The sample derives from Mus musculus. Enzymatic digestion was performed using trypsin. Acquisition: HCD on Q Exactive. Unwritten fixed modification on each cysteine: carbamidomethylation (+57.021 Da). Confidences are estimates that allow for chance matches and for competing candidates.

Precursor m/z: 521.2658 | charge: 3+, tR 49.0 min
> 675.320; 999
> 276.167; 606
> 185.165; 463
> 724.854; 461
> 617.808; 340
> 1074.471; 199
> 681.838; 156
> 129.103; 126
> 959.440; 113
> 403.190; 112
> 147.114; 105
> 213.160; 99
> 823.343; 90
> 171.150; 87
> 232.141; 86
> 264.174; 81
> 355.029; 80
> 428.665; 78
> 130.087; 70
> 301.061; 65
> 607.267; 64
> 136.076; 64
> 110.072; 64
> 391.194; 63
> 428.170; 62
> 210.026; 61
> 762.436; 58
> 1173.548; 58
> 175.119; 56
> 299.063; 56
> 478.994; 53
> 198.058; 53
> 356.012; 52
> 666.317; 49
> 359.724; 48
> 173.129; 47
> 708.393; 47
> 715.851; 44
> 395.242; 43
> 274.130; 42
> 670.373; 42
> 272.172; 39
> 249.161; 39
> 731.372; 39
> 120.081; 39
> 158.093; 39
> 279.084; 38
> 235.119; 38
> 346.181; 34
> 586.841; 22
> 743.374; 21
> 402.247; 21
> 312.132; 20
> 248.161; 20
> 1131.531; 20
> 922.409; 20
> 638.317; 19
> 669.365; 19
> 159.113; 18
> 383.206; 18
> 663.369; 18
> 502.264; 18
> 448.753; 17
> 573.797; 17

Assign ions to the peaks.
y1-NH3 158.093
y1 175.119
a2 185.165
b2 213.160
y2 276.167
y3 391.194
y5 607.267
y11^2 617.808
y12-H2O^2 666.317
y12^2 675.320
y13-H2O^2 715.851
y13^2 724.854
y7 823.343
y8 922.409

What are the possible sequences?
IVDGRVVSETN[Deamidated]DTR 0.98

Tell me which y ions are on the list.
y1, y2, y3, y5, y7, y8, y11, y12 and y13.

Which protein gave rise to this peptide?
Keratin, type I cytoskeletal 18 (Krt18, P05784), residues 406 to 419.